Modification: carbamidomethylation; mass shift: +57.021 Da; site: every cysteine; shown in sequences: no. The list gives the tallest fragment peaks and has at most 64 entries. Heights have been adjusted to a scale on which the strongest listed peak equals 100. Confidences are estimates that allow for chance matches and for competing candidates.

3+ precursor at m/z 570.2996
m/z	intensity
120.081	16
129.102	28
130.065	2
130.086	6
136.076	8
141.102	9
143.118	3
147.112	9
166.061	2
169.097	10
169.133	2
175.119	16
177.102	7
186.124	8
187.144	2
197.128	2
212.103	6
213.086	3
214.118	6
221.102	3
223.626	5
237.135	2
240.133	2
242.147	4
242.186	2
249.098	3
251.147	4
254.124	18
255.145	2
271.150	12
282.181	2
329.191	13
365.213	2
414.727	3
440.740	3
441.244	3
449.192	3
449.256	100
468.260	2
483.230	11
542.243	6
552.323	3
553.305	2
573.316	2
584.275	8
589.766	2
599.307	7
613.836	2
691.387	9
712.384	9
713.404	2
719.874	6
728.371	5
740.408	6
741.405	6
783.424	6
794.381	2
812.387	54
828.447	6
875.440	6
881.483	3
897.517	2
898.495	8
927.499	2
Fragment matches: 175.119 (y1); 329.191 (y3); 365.213 (y6 2+); 449.256 (y8 2+); 613.836 (y11 2+); 719.874 (y13 2+); 271.150 (b2); 483.230 (b4); 584.275 (b5); 812.387 (b7); 599.307 (y5-NH3); 712.384 (y6-NH3); 783.424 (y7-NH3); 440.740 (y8-NH3 2+); 254.124 (b2-NH3); 794.381 (b7-H2O); 141.102 (internal PA-CO); 169.097 (internal PA); 213.086 (internal PD); 282.181 (internal PAL); 542.243 (internal PDTLD)
Ranking: {"NRPDTLDPALMRPGR": "very high, 99%"}
Modifications: none; Elemental formula: C71H121N25O22S; Calculated monoisotopic mass: 1707.8839 Da; Matched intensity: 59%; Bonds covered: 7 of 14; Residues the ladder does not order: N1-R2, P3-D4, L6-D7, P8-A9, L10-R12, P13-G14

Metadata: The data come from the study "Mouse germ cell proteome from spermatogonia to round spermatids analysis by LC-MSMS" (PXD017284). Derived from Mus musculus. Sample conditions: material: male germ cells; fraction: fraction 5. Cleavage enzyme: trypsin. Instrument: Q Exactive HF (fragmentation by HCD).